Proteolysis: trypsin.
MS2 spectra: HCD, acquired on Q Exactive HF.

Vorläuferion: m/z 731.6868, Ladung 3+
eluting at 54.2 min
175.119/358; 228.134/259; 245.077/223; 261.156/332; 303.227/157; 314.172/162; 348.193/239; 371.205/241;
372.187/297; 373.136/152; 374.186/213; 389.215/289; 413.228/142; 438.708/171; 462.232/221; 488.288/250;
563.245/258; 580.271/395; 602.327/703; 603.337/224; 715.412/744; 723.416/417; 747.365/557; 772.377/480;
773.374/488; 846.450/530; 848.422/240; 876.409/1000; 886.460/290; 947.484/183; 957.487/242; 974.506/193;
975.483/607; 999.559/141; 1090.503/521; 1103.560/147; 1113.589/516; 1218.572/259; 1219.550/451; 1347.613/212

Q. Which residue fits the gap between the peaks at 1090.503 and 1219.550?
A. The separation is 129.047, consistent with glutamate (E) at residue mass 129.043.

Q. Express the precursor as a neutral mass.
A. The neutral mass is 2192.039 Da, from (m/z − 1.00728) × 3.

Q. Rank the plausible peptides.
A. GRMSMK[Propionyl]EVDEQMLNVQNK
Assignment confidence: probable, 90%

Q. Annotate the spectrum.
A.
- 228.134: int LN
- 245.077: int DE
- 261.156: y2+
- 314.172: int K[Propionyl]E
- 371.205: y3-H2O+
- 372.187: y3-NH3+
- 373.136: int DEQ
- 374.186: b6++
- 389.215: y3+
- 438.708: b7++
- 488.288: y4+
- 563.245: b5+
- 602.327: y5+
- 715.412: y6+
- 747.365: b6+
- 846.450: y7+
- 876.409: b7+
- 947.484: a8+
- 957.487: y8-NH3+
- 974.506: y8+
- 975.483: b8+
- 1090.503: b9+
- 1103.560: y9+
- 1218.572: y10+
- 1219.550: b10+
- 1347.613: b11+

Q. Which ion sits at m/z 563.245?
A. m/z 563.245 represents b5+, namely the first 5 residues (GRMSM), charge 1+.

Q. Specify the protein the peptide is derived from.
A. Tubulin beta-4B chain (TUBB4B, P68371), residues 319 to 336 (other genes whose proteins hold it: 3).